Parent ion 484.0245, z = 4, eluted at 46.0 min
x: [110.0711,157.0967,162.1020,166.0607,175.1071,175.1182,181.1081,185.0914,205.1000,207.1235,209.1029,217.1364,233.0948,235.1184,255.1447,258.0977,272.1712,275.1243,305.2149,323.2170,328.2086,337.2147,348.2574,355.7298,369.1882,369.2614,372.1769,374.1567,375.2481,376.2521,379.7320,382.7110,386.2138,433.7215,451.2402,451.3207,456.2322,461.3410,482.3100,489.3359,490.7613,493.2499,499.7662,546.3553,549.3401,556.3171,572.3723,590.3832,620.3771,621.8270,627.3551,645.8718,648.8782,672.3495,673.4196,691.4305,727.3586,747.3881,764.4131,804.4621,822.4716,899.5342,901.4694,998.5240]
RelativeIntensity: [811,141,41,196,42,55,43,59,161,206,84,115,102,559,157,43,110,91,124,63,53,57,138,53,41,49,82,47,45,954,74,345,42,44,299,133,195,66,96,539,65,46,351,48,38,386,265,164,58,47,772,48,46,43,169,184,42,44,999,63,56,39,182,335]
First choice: (+304.21)-ALTTMLPHHAGLNPR (prob. 99%)
PTMs: a TMTpro tag on the N-terminus
Molecular formula: C79[13C]7H142N24[15N]2O22S
Calculated monoisotopic mass: 1932.0688 Da
Precursor error: +0.0 ppm
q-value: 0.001
From protein: Cleavage and polyadenylation specificity factor subunit 1 (CPSF1, Q10570)
Precursor neutral mass: 1932.069 Da
Peptide ends: one end was not made by the enzyme
Peak annotations: 175.1182 = y1; 272.1712 = y2; 386.2138 = y3; 556.3171 = y5; 627.3551 = y6; 764.4131 = y7; 382.7110 = y7 2+; 901.4694 = y8; 451.2402 = y8 2+; 998.5240 = y9; 499.7662 = y9 2+; 621.8270 = y11 2+; 672.3495 = y12 2+; 376.2521 = b1; 489.3359 = b2; 590.3832 = b3; 691.4305 = b4; 822.4716 = b5; 255.1447 = y2-NH3; 369.1882 = y3-NH3; 747.3881 = y7-NH3; 572.3723 = b3-H2O; 673.4196 = b4-H2O; 804.4621 = b5-H2O; 348.2574 = a1; 461.3410 = a2; 181.1081 = internal-HA-CO; 205.1000 = internal-TM-CO; 207.1235 = internal-PH-CO; 209.1029 = internal-HA; 233.0948 = internal-TM; 235.1184 = internal-PH; 275.1243 = internal-HH; 372.1769 = internal-PHH; 110.0711 = H immonium; 305.2149 = cleaved tag

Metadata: This one is from Homo sapiens. The sample: material: cells. Proteins were proteolysed with trypsin. Fragmentation type: HCD.